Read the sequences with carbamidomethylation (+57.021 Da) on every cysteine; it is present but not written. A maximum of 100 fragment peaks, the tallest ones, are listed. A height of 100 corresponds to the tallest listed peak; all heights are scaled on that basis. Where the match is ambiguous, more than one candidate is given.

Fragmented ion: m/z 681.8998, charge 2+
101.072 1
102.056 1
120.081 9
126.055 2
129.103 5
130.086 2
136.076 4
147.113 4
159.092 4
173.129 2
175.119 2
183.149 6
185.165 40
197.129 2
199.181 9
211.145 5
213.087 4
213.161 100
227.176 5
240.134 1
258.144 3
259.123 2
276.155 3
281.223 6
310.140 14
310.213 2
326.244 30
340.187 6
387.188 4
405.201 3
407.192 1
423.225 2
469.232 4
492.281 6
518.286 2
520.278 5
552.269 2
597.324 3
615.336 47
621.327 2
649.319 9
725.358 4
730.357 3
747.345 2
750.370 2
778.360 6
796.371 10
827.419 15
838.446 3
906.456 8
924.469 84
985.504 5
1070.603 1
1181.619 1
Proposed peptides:
1. VLLIPPDPLEEK: 0.99
Calculated monoisotopic mass: 1361.7806 Da
Intensity explained: 84%
Bonds covered: 10 of 11
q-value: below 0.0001
Explained peaks:
102.056 → Imm-E
129.103 → y1-H2O
130.086 → y1-NH3
147.113 → y1
183.149 → int IP-CO
185.165 → a2
199.181 → int LL-CO
211.145 → int IP
213.087 → int PD
213.161 → b2
227.176 → int LL
258.144 → y2-H2O
276.155 → y2
310.140 → int PPD
326.244 → b3
340.187 → int PLE
387.188 → y3-H2O
405.201 → y3
407.192 → int PPDP
423.225 → int IPPD
469.232 → int PLEE
518.286 → y4
520.278 → int PPDPL
552.269 → int PDPLE
597.324 → y5-H2O
615.336 → y5
649.319 → int PPDPLE
730.357 → y6
827.419 → y7
906.456 → y8-H2O
924.469 → y8

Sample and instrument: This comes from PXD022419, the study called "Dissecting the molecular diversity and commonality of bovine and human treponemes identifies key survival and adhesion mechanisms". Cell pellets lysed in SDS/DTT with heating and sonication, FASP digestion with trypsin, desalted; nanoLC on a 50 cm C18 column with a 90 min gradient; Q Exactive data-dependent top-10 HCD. Enzymatic digestion was performed using trypsin. The experiment used Q Exactive as its mass spectrometer.